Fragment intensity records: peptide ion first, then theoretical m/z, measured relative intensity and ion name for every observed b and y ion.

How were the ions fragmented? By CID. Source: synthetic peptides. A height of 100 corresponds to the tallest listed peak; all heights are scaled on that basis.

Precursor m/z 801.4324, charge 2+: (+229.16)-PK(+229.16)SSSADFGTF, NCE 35
473.292 (4.0%) b5²⁺
508.811 (5.0%) b6²⁺
566.324 (100.0%) b7²⁺
638.325 (1.0%) y10²⁺
639.858 (15.0%) b8²⁺
668.369 (36.0%) b9²⁺
684.481 (3.0%) b2
718.893 (53.0%) b10²⁺
771.513 (5.0%) b3
858.545 (1.0%) b4
945.577 (2.0%) b5
1016.614 (4.0%) b6
1131.641 (6.0%) b7
1278.709 (2.0%) b8
1335.731 (2.0%) b9

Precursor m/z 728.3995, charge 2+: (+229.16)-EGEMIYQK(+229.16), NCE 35
359.213 (34.0%) b1
376.276 (33.0%) y1
416.234 (12.0%) b2
504.334 (29.0%) y2
545.277 (63.0%) b3
667.398 (100.0%) y3
676.317 (60.0%) b4
780.482 (44.0%) y4
789.401 (69.0%) b5
911.522 (58.0%) y5
952.465 (39.0%) b6
1040.565 (11.0%) y6
1080.523 (30.0%) b7
1097.586 (59.0%) y7

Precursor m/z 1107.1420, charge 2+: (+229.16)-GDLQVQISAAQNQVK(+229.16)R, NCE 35
402.219 (31.0%) b2
515.303 (12.0%) b3
532.377 (10.0%) y2
615.859 (7.0%) y9²⁺
631.445 (4.0%) y3
643.361 (47.0%) b4
672.401 (2.0%) y10²⁺
736.431 (4.0%) y11²⁺
742.430 (29.0%) b5
759.504 (9.0%) y4
785.965 (7.0%) y12²⁺
849.994 (3.0%) y13²⁺
870.488 (51.0%) b6
873.547 (12.0%) y5
906.536 (100.0%) y14²⁺
964.050 (7.0%) y15²⁺
983.572 (38.0%) b7
1001.605 (13.0%) y6
1020.086 (31.0%) b15²⁺
1070.604 (16.0%) b8
1072.642 (21.0%) y7
1141.641 (8.0%) b9
1143.680 (18.0%) y8
1212.679 (16.0%) b10
1230.712 (67.0%) y9
1340.737 (9.0%) b11
1343.796 (27.0%) y10
1454.780 (16.0%) b12
1471.854 (40.0%) y11
1570.923 (22.0%) y12
1582.839 (5.0%) b13
1681.907 (11.0%) b14
1698.981 (9.0%) y13
1812.065 (27.0%) y14
1927.092 (1.0%) y15

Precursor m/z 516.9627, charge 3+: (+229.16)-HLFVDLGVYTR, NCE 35
184.118 (1.0%) b1²⁺
276.167 (4.0%) y2
298.164 (1.0%) y5²⁺
314.194 (19.0%) b3²⁺
354.706 (10.0%) y6²⁺
363.729 (23.0%) b4²⁺
367.229 (4.0%) b1
412.219 (5.0%) y7²⁺
421.242 (100.0%) b5²⁺
439.230 (33.0%) y3
461.753 (8.0%) y8²⁺
477.784 (60.0%) b6²⁺
480.313 (15.0%) b2
506.295 (63.0%) b7²⁺
535.287 (2.0%) y9²⁺
538.298 (16.0%) y4
555.829 (11.0%) b8²⁺
591.830 (2.0%) y10²⁺
595.320 (92.0%) y5
627.382 (20.0%) b3
637.361 (12.0%) b9²⁺
687.885 (1.0%) b10²⁺
708.404 (15.0%) y6
726.450 (5.0%) b4
823.431 (21.0%) y7
841.477 (13.0%) b5
922.499 (7.0%) y8

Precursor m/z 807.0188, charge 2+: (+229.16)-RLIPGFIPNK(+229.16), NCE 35
376.276 (19.0%) y1
386.271 (11.0%) b1
457.295 (2.0%) b6²⁺
490.319 (4.0%) y2
499.355 (9.0%) b2
501.303 (2.0%) y7²⁺
513.837 (1.0%) b7²⁺
562.363 (3.0%) b8²⁺
587.371 (100.0%) y3
612.439 (32.0%) b3
619.385 (4.0%) b9²⁺
700.456 (12.0%) y4
709.492 (3.0%) b4
766.514 (8.0%) b5
847.524 (3.0%) y5
904.545 (3.0%) y6
913.582 (14.0%) b6
1001.598 (70.0%) y7
1026.666 (59.0%) b7
1114.682 (8.0%) y8
1123.719 (1.0%) b8
1227.766 (15.0%) y9
1237.762 (11.0%) b9

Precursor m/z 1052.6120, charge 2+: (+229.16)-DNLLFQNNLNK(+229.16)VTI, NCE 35
345.197 (11.0%) b1
459.240 (14.0%) b2
572.324 (23.0%) b3
572.848 (7.0%) y8²⁺
685.408 (33.0%) b4
689.476 (6.0%) y4
803.519 (14.0%) y5
832.477 (19.0%) b5
880.517 (3.0%) y13²⁺
887.007 (80.0%) b11²⁺
916.603 (9.0%) y6
936.541 (100.0%) b12²⁺
960.535 (16.0%) b6
987.065 (56.0%) b13²⁺
1030.646 (25.0%) y7
1074.578 (6.0%) b7
1144.689 (15.0%) y8
1188.621 (10.0%) b8
1272.747 (13.0%) y9
1301.705 (7.0%) b9
1415.748 (5.0%) b10
1419.816 (23.0%) y10
1532.900 (8.0%) y11
1645.984 (2.0%) y12
1760.027 (8.0%) y13

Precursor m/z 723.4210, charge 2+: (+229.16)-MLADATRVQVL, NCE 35
359.229 (2.0%) y3
361.211 (18.0%) b1
393.745 (1.0%) y7²⁺
451.259 (1.0%) y8²⁺
458.297 (2.0%) y4
474.295 (17.0%) b2
486.777 (2.0%) y9²⁺
494.776 (18.0%) b7²⁺
544.310 (7.0%) b8²⁺
545.332 (13.0%) b3
608.339 (58.0%) b9²⁺
614.398 (8.0%) y5
657.874 (82.0%) b10²⁺
660.359 (100.0%) b4
731.396 (8.0%) b5
786.483 (99.0%) y7
832.444 (7.0%) b6
901.510 (14.0%) y8
972.547 (31.0%) y9
988.545 (5.0%) b7
1085.631 (26.0%) y10
1087.613 (3.0%) b8
1215.672 (5.0%) b9

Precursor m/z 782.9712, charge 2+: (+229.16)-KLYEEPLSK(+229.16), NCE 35
376.276 (30.0%) y1
446.753 (1.0%) b5²⁺
463.308 (19.0%) y2
471.349 (13.0%) b2
547.800 (2.0%) y7²⁺
551.821 (3.0%) b7²⁺
576.392 (5.0%) y3
595.337 (5.0%) b8²⁺
604.342 (5.0%) y8²⁺
634.413 (16.0%) b3
673.445 (100.0%) y4
763.455 (38.0%) b4
802.487 (20.0%) y5
892.498 (70.0%) b5
931.530 (12.0%) y6
989.551 (3.0%) b6
1094.593 (23.0%) y7
1102.635 (13.0%) b7
1189.667 (14.0%) b8
1207.677 (10.0%) y8

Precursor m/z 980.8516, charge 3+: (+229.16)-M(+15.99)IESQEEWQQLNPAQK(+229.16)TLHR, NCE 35
590.362 (66.7%) y8²⁺
925.023 (100.0%) y13²⁺
963.465 (66.7%) b6
1092.508 (33.3%) b7
1161.611 (66.7%) y17²⁺
1179.716 (66.7%) y8
1226.133 (33.3%) y18²⁺
1282.675 (66.7%) y19²⁺
1293.759 (33.3%) y9
1383.718 (100.0%) b19²⁺